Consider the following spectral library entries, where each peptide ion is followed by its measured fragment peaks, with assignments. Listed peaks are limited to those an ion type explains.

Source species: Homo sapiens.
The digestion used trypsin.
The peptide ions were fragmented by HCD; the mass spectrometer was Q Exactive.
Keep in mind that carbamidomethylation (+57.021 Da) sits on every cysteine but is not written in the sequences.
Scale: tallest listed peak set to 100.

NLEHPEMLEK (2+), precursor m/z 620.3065
```text
86.097:88 "immonium L/I"
102.055:32 "immonium E"
110.072:87 "immonium H"
129.102:100 "y_1-18"
130.086:34 "y_1-17"
147.113:52 "y_1"
200.139:64 "a_2"
211.108:11 "b_2-17"
228.134:37 "b_2"
258.144:22 "y_2-18"
267.108:17 "EH internal"
276.156:10 "y_2"
357.178:13 "b_3"
442.220:16 "y_7^2"
494.235:22 "b_4"
520.281:15 "y_4"
600.273:11 "PEMLE internal"
611.795:11 "precursor-17^2"
746.374:94 "y_6"
851.377:15 "b_7"
865.421:17 "y_7-18"
883.436:29 "y_7"
964.456:11 "b_8"
1012.478:22 "y_8"
```
Certainty: confident, 99%

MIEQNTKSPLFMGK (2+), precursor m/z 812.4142
```text
120.081:28 "immonium F"
129.103:48 "y_1-18"
130.087:15 "y_1-17"
147.113:22 "y_1"
186.124:17 "y_2-18"
187.107:10 "y_2-17"
204.134:65 "y_2"
217.137:100 "a_2"
240.097:11 "EQ-18 internal"
245.132:36 "b_2"
258.108:11 "EQ internal"
335.175:50 "y_3"
358.212:6 "PLF internal"
374.173:10 "b_3"
445.247:9 "y_8-18^2"
482.244:30 "y_4"
616.825:9 "y_11-18^2"
617.325:15 "y_11-17^2"
681.345:13 "y_12-18^2"
690.352:23 "y_12^2"
692.381:38 "y_6"
699.324:13 "b_6-18"
717.322:7 "b_6"
746.898:7 "y_13^2"
747.396:8 "y_13^2 isotope"
779.412:39 "y_7"
803.415:6 "precursor-18^2"
803.905:13 "precursor-17^2"
907.510:17 "y_8"
932.449:14 "b_8"
1008.559:18 "y_9"
1105.566:8 "y_10-17"
1122.601:24 "y_10"
1142.585:16 "b_10"
1233.630:10 "y_11-17"
1250.666:8 "y_11"
1289.653:7 "b_11"
1362.676:7 "y_12-17"
1379.704:18 "y_12"
```
Certainty: confident, 99%

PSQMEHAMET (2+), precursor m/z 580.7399
```text
84.045:15 "immonium E-18"
101.071:27 "immonium Q"
102.055:20 "y_1-18"
104.053:22 "immonium M"
110.072:28 "immonium H"
120.066:33 "y_1"
157.097:43 "a_2"
175.090:7 "AM-28 internal"
185.092:37 "b_2"
203.085:9 "AM internal"
209.103:13 "HA internal"
231.097:52 "y_2-18"
233.095:9 "ME-28 internal"
249.108:9 "y_2"
261.090:22 "ME internal"
295.140:20 "b_3-18"
313.150:18 "b_3"
338.146:8 "EHA internal"
347.137:7 "b_6-17^2"
355.649:97 "b_6^2"
382.656:9 "b_7-17^2"
391.168:100 "b_7^2"
398.148:7 "MEH internal"
444.191:7 "b_4"
456.688:12 "b_8^2"
469.186:24 "MEHA internal"
521.209:22 "b_9^2"
573.234:18 "b_5"
588.243:18 "y_5"
682.295:8 "a_6"
710.290:26 "b_6"
753.333:10 "a_7"
781.328:37 "b_7"
848.324:9 "y_7"
912.370:16 "b_8"
959.365:10 "y_8-17"
1045.406:7 "y_9-18"
1063.418:27 "y_9"
```
Certainty: confident, 99%

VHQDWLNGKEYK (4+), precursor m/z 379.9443
```text
110.072:63 "immonium H"
129.102:100 "y_1-18"
130.086:29 "y_1-17"
136.076:23 "immonium Y"
147.113:38 "y_1"
159.092:77 "immonium W"
237.134:52 "b_2"
310.176:30 "y_2"
312.670:8 "y_5^2"
361.179:13 "y_6-17^2"
365.191:13 "b_3"
369.692:22 "y_6^2"
421.209:21 "y_3-18"
426.234:16 "y_7^2"
429.209:14 "NGKE internal"
439.215:12 "y_3"
480.220:25 "b_4"
567.230:7 "HQDW internal"
624.335:40 "y_5"
721.352:11 "y_6-17"
738.377:30 "y_6"
```
Certainty: confident, 99%